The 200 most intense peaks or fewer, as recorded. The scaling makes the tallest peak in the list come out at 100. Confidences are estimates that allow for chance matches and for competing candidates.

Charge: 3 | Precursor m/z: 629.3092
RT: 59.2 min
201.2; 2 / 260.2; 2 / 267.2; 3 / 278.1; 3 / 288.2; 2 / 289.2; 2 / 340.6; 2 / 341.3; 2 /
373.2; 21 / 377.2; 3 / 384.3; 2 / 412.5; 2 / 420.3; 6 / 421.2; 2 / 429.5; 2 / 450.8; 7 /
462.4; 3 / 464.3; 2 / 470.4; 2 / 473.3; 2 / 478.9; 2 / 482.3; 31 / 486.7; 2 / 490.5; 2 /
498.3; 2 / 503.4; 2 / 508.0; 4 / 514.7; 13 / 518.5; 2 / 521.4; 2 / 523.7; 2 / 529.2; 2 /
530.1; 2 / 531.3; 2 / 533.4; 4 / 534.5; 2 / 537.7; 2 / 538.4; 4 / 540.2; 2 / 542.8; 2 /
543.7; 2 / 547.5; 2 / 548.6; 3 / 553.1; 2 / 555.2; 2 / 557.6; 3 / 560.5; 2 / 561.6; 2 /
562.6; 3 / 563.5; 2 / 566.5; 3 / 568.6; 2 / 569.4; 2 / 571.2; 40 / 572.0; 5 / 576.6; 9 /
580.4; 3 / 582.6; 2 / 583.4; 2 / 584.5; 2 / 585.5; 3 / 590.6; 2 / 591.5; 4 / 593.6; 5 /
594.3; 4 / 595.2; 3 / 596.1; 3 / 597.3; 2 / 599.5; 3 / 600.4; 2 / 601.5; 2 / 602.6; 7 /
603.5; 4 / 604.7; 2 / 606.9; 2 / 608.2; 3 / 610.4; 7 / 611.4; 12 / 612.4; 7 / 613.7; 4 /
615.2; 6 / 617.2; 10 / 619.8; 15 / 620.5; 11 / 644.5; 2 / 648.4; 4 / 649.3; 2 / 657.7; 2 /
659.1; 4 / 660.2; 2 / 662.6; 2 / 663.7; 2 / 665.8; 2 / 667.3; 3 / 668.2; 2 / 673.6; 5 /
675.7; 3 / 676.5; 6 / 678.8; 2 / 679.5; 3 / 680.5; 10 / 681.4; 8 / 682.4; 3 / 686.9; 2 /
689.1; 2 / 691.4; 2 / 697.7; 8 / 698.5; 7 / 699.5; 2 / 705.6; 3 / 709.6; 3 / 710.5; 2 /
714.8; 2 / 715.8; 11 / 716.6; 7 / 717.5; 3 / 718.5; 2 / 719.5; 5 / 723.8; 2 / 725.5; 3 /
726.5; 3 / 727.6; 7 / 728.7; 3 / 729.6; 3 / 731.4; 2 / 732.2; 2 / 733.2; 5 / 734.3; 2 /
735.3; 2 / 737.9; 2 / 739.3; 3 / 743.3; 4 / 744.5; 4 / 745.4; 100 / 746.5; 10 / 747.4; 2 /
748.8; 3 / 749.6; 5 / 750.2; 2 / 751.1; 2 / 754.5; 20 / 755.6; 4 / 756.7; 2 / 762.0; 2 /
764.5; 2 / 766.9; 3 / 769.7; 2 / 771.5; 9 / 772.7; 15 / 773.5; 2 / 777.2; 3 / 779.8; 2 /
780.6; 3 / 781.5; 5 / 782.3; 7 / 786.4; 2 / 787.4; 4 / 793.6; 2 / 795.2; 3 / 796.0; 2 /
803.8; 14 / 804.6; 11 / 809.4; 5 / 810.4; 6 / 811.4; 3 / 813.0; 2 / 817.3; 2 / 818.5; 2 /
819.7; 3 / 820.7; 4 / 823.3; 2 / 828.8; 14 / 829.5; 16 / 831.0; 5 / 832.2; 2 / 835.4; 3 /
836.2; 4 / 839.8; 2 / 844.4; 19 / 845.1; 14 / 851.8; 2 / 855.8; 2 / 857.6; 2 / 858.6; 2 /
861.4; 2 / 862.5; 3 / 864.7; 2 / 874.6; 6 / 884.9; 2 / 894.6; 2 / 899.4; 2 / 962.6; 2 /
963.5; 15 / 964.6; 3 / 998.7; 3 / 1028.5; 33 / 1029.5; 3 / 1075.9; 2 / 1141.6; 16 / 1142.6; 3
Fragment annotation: 745.4 (y7), 373.2 (y7^2+), 569.4 (b5), 1028.5 (b9), 514.7 (b9^2+), 1141.6 (b10 +I), 571.2 (b10^2+), 619.8 (b11^2+ +P), 772.7 (y14-H2O^2+), 680.5 (b6-H2O), 746.5 (y7 13C), 1029.5 (b9 13C), 1142.6 (b10 13C)
Leading candidate: NPIPFEMAQIPGPEM(ox)AK
Confidence: 0.99
Alternatives: none close
Mods: oxidation on M15; Calculated monoisotopic mass: 1884.9114 Da; Precursor error: -3.0 ppm; Explained intensity: 28%

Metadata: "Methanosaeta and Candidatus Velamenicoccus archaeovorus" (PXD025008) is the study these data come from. Proteins were subjected to digestion with trypsin. These are CID spectra acquired on LTQ Orbitrap Velos. Fragment m/z values are accurate only to about 0.5.